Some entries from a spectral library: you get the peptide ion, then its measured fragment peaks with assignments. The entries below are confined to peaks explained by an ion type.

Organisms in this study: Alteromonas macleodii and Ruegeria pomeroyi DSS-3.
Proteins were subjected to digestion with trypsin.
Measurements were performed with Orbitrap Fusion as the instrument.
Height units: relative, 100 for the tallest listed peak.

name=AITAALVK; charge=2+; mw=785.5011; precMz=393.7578
Peak m/z      rel. int. (%) Annotation
155.081       1.45          internal-TA-H2O
157.134       100.00        a2
173.092       19.73         internal-TA
185.128       21.46         b2
185.164       3.53          internal-LV-CO
213.160       1.88          internal-LV
215.139       2.22          internal-IT
226.118       2.51          internal-TAA-H2O
228.170       3.31          y2-H2O
244.129       54.54         internal-TAA
246.181       22.27         y2
256.165       7.80          internal-AAL
268.165       2.96          b3-H2O
284.196       1.77          internal-ALV
286.176       2.20          b3
329.218       12.06         a4
339.203       6.47          b4-H2O
355.234       1.87          internal-AALV
357.213       29.69         b4
359.265       8.88          y3
385.248       2.05          precursor-NH3++
430.302       12.07         y4
501.339       9.91          y5
523.323       1.83          b6-H2O
602.387       49.44         y6
END
Match probability: 0.99

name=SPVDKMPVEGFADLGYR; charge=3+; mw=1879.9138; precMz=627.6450
Peak m/z      rel. int. (%) Annotation
157.097       45.87         a2
158.091       7.39          y1-NH3
169.133       40.75         internal-PV-CO
171.113       9.42          internal-LG
175.119       34.47         y1
177.102       19.93         internal-GF-CO
185.092       37.16         b2
197.128       22.74         internal-PV
205.097       13.60         internal-GF
244.129       14.44         internal-DK
284.161       11.07         b3
312.154       9.00          internal-PVD
326.170       10.17         internal-PVE
343.198       7.18          internal-VDK
375.169       8.80          internal-DKM
395.203       39.31         y3
399.187       11.60         b4
474.240       15.75         internal-VDKM
508.288       100.00        y4
527.282       11.58         b5
571.290       14.69         internal-PVDKM
612.310       7.43          y11++
623.314       64.84         y5
640.311       13.29         b6-H2O
658.322       27.47         b6
694.351       71.92         y6
841.420       20.39         y7
854.445       7.85          b8
898.441       71.97         y8
1009.476      13.93         y9-H2O
1027.483      51.46         y9
1040.509      8.12          b10
1126.559      7.34          y10
1223.606      41.46         y11
END
Match probability: 0.99